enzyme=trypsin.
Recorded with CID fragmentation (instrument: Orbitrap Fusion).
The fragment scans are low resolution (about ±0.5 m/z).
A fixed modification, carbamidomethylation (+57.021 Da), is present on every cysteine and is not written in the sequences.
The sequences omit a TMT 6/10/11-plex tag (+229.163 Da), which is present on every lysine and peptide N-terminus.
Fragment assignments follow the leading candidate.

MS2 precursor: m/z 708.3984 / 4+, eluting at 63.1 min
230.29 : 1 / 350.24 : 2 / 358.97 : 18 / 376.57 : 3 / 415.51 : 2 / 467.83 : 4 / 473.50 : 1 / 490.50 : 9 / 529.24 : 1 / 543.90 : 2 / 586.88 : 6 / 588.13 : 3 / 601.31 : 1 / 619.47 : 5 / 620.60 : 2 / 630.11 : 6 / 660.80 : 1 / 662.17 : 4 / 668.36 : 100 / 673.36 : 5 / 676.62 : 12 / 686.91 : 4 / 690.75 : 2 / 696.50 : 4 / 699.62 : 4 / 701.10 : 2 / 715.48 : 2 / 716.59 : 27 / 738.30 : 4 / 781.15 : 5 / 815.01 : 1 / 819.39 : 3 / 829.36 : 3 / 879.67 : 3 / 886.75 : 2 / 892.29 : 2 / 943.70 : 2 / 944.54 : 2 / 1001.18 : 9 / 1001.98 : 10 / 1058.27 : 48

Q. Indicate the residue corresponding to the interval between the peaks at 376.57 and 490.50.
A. It works out to 113.93, which fits asparagine (N) (residue mass 114.04).

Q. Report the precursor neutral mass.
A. The expression (m/z − 1.00728) × 4 evaluates to 2829.564 Da.

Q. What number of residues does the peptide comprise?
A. 16 residues.

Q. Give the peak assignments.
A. [(376.57, "y1"), (490.50, "y2"), (619.47, "y3"), (879.67, "b9(2+)"), (1001.98, "b11(2+)"), (668.36, "b11(3+)"), (358.97, "b2(2+) or y4(2+)"), (716.59, "y4 or b2"), (1058.27, "y14(2+) or b12(2+)"), (620.60, "y3 M+1")]

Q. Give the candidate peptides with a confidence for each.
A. KETKPEPMEEDLPENK 99%

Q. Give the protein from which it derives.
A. Stress-induced-phosphoprotein 1 (STIP1, P31948), residues 207 to 222.

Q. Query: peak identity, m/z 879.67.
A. The ion b9(2+) gives the peak at m/z 879.67; it corresponds to the first 9 residues (KETKPEPME), charge 2+.

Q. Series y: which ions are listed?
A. y1, y2 and y3.